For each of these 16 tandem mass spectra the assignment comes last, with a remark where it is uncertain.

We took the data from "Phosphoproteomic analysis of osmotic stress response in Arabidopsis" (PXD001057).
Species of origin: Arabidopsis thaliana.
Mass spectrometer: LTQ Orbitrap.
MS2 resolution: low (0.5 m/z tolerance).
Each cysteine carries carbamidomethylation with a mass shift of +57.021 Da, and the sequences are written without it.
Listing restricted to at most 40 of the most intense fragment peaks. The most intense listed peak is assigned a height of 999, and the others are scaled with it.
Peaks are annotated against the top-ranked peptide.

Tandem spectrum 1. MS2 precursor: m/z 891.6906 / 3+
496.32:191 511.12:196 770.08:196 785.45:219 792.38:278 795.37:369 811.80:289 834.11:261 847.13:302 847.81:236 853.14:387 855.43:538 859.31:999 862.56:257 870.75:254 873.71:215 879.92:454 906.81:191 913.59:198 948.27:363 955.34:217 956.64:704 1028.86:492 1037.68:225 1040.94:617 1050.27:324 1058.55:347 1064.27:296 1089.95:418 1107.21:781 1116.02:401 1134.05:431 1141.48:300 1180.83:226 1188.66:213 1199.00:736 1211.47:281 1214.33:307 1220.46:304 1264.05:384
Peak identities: -
Rank 1: unidentified

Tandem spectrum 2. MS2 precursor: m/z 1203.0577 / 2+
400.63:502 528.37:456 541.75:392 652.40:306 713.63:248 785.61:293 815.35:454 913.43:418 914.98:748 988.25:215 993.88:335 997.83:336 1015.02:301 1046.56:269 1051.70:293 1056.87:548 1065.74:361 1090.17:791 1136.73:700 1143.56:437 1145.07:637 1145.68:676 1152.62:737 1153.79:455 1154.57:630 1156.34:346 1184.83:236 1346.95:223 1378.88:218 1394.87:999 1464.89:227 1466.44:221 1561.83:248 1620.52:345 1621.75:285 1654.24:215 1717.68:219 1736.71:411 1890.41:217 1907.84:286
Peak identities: -
Rank 1: no peptide assigned

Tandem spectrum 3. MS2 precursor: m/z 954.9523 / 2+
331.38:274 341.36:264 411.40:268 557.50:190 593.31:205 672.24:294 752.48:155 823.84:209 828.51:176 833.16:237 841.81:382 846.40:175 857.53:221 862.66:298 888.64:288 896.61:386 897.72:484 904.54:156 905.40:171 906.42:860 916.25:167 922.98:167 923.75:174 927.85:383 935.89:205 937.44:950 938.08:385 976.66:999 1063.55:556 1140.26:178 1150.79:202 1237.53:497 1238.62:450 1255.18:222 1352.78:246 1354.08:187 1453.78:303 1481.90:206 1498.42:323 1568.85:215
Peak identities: 411.40 is y3 +S[Phospho]PK | 976.66 is y8 | 1063.55 is y9 +S | 1150.79 is y10 +S | 1237.53 is y11 +S | 1352.78 is y12 +D | 1453.78 is y13 +T | 1568.85 is y14 +D | 841.81 is y15(2+) +I | 341.36 is b3 +LNI | 557.50 is b5 +DT | 672.24 is b6 +D | 846.40 is b8 +SS | 862.66 is y7-NH3 | 828.51 is b8-H2O | 1481.90 is b14-NH3 | 906.42 is precursor-H3PO4(2+) | 1238.62 is y11 13C
Rank 1: LNIDTDSSSPQNIIS[Phospho]PK
Confidence in the match: 0.90
Runners-up: LNIDTDSSS[Phospho]PQNIISPK (0.10)
Modifications: phosphorylation on S15

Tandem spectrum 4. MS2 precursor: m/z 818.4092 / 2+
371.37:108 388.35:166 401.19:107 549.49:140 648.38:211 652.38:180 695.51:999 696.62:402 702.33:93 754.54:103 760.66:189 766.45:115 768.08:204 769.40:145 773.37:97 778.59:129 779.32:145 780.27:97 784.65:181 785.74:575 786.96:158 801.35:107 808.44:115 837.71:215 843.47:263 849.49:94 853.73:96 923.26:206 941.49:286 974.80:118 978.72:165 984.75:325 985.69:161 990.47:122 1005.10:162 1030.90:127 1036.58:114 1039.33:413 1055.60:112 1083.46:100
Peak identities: -
Rank 1: unidentified

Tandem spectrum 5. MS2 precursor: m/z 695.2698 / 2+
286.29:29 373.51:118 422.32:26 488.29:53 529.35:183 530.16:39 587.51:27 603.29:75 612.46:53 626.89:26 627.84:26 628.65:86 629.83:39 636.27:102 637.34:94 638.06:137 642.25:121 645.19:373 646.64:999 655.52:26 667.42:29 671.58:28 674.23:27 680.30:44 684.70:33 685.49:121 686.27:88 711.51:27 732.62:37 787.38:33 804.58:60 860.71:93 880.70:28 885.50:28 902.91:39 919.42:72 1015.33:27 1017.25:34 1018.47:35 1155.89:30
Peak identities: 373.51 is y3 +PTR | 488.29 is y4 +D | 603.29 is y5 +D | 860.71 is y7 +QE | 787.38 is b6 | 1017.25 is b8 +DD | 529.35 is y9-H3PO4(2+) | 804.58 is b7-H3PO4 | 919.42 is b8-H3PO4 | 646.64 is precursor-H3PO4(2+)
Rank 1: SFS[Phospho]QQEDDPTR
Confidence in the match: 0.70
Runners-up: S[Phospho]FSQQEDDPTR (0.25)
Protein: Transcription initiation factor TFIID subunit 5 (TAF5, Q6S7B0)

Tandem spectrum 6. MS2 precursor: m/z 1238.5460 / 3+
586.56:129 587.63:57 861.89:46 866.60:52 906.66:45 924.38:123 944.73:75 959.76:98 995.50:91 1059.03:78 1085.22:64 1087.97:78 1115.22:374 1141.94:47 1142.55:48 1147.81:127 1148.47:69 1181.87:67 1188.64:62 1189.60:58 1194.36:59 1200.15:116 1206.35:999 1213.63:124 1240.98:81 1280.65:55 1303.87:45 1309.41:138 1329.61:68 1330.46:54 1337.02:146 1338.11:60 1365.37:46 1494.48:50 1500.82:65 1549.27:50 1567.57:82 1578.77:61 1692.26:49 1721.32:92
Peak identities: -
Rank 1: not identified

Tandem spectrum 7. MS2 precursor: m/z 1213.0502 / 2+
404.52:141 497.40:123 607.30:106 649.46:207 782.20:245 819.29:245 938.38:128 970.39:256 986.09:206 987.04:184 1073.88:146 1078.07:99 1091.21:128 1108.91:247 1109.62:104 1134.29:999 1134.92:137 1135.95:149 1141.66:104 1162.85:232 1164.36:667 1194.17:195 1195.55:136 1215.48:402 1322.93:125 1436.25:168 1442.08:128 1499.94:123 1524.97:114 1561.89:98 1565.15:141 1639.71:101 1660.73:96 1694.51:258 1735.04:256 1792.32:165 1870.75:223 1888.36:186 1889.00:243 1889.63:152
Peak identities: -
Rank 1: unidentified

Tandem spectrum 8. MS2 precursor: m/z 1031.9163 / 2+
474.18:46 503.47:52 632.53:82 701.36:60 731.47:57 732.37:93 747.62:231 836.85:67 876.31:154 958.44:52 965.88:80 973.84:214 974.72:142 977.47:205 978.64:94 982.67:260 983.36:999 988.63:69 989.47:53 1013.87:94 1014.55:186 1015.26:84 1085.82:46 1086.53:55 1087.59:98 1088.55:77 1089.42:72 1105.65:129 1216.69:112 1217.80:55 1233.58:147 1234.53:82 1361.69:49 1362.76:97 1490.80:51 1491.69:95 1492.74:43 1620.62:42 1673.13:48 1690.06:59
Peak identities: 503.47 is y4 | 632.53 is y5 +E | 747.62 is y6 +D | 876.31 is y7 +E | 977.47 is y8 +T | 1105.65 is y9 +Q | 1233.58 is y10 +Q | 1362.76 is y11 +Q[Deamidated] | 1491.69 is y12 +E | 1620.62 is y13 +E | 701.36 is b5 | 958.44 is b7 +Q[Deamidated]Q | 1086.53 is b8 +Q | 1087.59 is y9-H2O | 1216.69 is y10-NH3 | 474.18 is b4-H3PO4 | 732.37 is b6-H3PO4 | 988.63 is b8-H3PO4 | 983.36 is precursor-H3PO4(2+) | 978.64 is y8 13C | 989.47 is b8-H3PO4 13C | 1217.80 is y10-NH3 13C | 1234.53 is y10 13C | 1492.74 is y12 13C
Rank 1: FQS[Phospho]EEQ[Deamidated]QQTEDELQDK
Confidence in the match: 0.70
Runners-up: FQS[Phospho]EEQQ[Deamidated]QTEDELQDK (0.20)

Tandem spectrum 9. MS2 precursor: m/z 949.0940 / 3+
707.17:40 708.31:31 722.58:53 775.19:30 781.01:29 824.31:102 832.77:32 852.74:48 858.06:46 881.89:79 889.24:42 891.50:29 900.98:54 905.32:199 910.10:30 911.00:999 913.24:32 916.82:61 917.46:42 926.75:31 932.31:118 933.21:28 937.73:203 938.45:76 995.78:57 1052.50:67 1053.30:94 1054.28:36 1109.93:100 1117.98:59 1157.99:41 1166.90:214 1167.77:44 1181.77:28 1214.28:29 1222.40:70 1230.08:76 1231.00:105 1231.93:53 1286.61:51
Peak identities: 824.31 is y14(2+) | 937.73 is y16(2+) +LD | 1052.50 is y18(2+) +ND | 1109.93 is y19(2+) +N | 1166.90 is y20(2+) +N | 1231.00 is y21(2+) +E | 932.31 is b16-H2O(2+) or b16-NH3(2+)
Rank 1: QQQENNNDLDSFFNSVSRPSS[Phospho]VPR
Confidence in the match: 0.35
Runners-up: QQQENNNDLDSFFNSVSRPS[Phospho]SVPR (0.30); QQQENNNDLDSFFNSVS[Phospho]RPSSVPR (0.15); QQQENNNDLDSFFNS[Phospho]VSRPSSVPR (0.05)
Protein: Auxilin-related protein 2 (At4g12770, Q0WQ57)

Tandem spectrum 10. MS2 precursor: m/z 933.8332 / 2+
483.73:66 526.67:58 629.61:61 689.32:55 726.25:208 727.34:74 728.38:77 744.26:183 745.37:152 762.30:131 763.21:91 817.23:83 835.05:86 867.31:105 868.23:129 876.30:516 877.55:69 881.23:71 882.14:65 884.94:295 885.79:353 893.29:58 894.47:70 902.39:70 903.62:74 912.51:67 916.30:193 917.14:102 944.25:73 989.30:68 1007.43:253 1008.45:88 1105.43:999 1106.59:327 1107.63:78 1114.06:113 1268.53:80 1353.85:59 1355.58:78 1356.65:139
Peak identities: 726.25 is y6 | 893.29 is y7 +S[Phospho] | 1105.43 is y9 +PD | 1268.53 is y10 +Y | 1355.58 is y11 +S | 817.23 is y13(2+) +YN | 762.30 is b6 | 876.30 is y7-NH3 | 1007.43 is y9-H3PO4 | 629.61 is y11-H3PO4(2+) | 744.26 is b6-H2O | 884.94 is precursor-H3PO4(2+) | 727.34 is y6 13C | 1106.59 is y9 13C
Rank 1: FSYNSYPDS[Phospho]AESS[Phospho]PR
Confidence in the match: 0.60
Runners-up: FSYNSYPDS[Phospho]AES[Phospho]SPR (0.20); FSYNSYPDSAES[Phospho]S[Phospho]PR (0.20)

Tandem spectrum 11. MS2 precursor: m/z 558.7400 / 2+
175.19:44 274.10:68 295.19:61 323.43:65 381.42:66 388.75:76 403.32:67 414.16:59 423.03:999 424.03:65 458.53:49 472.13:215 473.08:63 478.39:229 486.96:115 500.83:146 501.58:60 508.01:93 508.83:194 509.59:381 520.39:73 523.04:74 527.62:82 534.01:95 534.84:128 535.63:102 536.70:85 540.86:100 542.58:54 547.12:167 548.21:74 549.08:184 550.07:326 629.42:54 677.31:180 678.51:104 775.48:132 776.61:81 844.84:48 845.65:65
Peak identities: 274.10 is y2 +VR | 403.32 is y3 +E | 775.48 is y6 +PQF | 472.13 is y7(2+) +S[Phospho] | 423.03 is y7-H3PO4(2+) | 509.59 is precursor-H3PO4(2+) | 550.07 is precursor-H2O(2+) | 776.61 is y6 13C
Rank 1: SSS[Phospho]PQFEVR
Confidence in the match: 0.90
Runners-up: SS[Phospho]SPQFEVR (0.05)
Modifications: phosphorylation on S3; Protein: Protein IQ-DOMAIN 1 (IQD1, Q9SF32)

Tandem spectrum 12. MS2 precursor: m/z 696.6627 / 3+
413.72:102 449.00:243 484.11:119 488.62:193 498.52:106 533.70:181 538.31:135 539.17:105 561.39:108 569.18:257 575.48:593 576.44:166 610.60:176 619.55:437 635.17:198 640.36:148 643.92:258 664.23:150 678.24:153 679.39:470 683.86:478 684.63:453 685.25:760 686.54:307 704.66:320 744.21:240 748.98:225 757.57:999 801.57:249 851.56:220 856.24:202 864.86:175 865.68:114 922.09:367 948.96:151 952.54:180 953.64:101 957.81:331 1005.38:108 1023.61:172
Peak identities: 575.48 is y5 | 704.66 is y6 +E | 851.56 is y7 +F | 952.54 is y8 +T | 1023.61 is y9 +A | 533.70 is b10(2+) | 569.18 is b11(2+) +A | 619.55 is b12(2+) +T | 757.57 is b14(2+) +FE | 922.09 is b17(2+) +SQN | 957.81 is b18(2+) +A | 679.39 is b6-NH3 | 449.00 is b9-H3PO4(2+) | 610.60 is b12-H2O(2+) | 643.92 is b13-H3PO4(2+) | 856.24 is b16-H2O(2+) | 664.23 is precursor-H3PO4(3+) | 576.44 is y5 13C | 953.64 is y8 13C
Rank 1: GRS[Phospho]PAFNALAATFESQNAR
Confidence in the match: 0.99
Runners-up: n/a
Modifications: phosphorylation on S3; Protein: Villin-4 (VLN4, O65570)

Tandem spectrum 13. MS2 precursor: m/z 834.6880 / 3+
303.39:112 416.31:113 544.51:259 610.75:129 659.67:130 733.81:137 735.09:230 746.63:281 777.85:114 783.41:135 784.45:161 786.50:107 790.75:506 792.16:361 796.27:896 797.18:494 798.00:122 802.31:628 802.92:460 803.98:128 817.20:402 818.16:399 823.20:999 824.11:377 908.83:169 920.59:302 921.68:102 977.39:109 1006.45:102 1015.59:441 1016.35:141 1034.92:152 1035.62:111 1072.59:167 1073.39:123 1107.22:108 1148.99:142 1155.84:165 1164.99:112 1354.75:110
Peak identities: 303.39 is y2 +QR | 416.31 is y3 +I | 544.51 is y4 +Q | 659.67 is y5 +D | 746.63 is y6 +S | 920.59 is y8 +SS | 733.81 is y14(2+) | 817.20 is y15(2+) +S[Phospho] | 1015.59 is y19(2+) | 1072.59 is y20(2+) +N | 735.09 is b15(2+) | 792.16 is b16(2+) +N | 1155.84 is b23-H2O(2+) | 1034.92 is y9 or b21-H2O(2+) | 802.31 is precursor-H3PO4(3+) | 921.68 is y8 13C
Rank 1: AGTENGRPSS[Phospho]SSAAN[Deamidated]NSSSDQIQR
Confidence in the match: 0.25
Runners-up: AGTENGRPSSS[Phospho]SAAN[Deamidated]NSSSDQIQR (0.20); AGTENGRPS[Phospho]SSSAAN[Deamidated]NSSSDQIQR (0.20); AGTENGRPSSSS[Phospho]AAN[Deamidated]NSSSDQIQR (0.15)

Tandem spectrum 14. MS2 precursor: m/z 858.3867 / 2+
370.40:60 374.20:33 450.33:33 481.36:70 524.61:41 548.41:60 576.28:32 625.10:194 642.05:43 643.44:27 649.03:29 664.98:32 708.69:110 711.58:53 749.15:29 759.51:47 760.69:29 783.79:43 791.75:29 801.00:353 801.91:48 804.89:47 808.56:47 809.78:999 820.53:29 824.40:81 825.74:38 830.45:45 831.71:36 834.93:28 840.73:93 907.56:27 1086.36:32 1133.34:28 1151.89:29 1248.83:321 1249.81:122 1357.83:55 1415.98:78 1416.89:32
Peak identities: 820.53 is y9 | 907.56 is y10 +S | 1248.83 is y13 +PPF | 625.10 is y13(2+) | 1415.98 is y14 +S[Phospho] | 708.69 is y14(2+) | 370.40 is b4-H3PO4 | 450.33 is b4-H2O | 711.58 is b7-H3PO4 | 1357.83 is b14-H3PO4 | 809.78 is precursor-H3PO4(2+) | 1249.81 is y13 13C
Rank 1: NSVS[Phospho]PPFSNSASSLGGK
Confidence in the match: 0.85
Runners-up: NS[Phospho]VSPPFSNSASSLGGK (0.15)
Modifications: phosphorylation on S4; Protein: Protein SOSEKI 3 (SOK3, Q8GYT8)

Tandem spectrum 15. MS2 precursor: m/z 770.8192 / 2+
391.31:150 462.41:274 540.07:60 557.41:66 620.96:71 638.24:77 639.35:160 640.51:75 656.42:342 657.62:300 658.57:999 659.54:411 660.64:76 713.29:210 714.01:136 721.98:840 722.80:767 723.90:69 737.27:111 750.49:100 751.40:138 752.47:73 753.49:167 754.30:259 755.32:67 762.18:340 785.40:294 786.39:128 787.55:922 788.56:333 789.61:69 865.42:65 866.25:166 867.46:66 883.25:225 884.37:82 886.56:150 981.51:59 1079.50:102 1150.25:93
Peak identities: -
Rank 1: no confident match

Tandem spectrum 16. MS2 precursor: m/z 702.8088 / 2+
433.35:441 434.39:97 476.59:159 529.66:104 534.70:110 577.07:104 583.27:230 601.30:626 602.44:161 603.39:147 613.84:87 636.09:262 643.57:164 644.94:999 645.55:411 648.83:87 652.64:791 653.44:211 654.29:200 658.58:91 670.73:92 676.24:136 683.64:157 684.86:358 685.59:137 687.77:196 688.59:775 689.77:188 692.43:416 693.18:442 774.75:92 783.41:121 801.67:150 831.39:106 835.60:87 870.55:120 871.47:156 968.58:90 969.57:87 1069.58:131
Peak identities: -
Rank 1: none found